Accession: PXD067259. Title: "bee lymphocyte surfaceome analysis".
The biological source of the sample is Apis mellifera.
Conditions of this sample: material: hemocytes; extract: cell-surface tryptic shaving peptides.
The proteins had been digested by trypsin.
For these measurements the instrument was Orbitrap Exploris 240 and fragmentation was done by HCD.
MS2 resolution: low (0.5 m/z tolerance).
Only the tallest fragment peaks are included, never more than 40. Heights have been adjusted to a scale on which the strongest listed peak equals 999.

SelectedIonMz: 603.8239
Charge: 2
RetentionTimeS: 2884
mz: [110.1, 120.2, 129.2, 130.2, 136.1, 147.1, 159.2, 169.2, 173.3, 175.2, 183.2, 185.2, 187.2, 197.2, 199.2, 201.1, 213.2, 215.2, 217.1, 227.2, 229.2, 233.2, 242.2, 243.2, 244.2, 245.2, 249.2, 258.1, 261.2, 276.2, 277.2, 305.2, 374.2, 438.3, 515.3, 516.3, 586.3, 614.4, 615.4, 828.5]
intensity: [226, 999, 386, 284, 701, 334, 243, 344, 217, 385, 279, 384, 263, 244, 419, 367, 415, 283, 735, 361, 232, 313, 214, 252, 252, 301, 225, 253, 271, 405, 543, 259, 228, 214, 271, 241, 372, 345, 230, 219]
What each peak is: y2 +PT (217.1), b2 +EF (277.2), b3 +P (374.2), b5 +VL (586.3), a2 (249.2), immonium Y (136.1)
Peptide: EFPVLQIYPT (more likely than not, 70%); something unlisted (less likely, 30%)
Observed mass: 1205.633 Da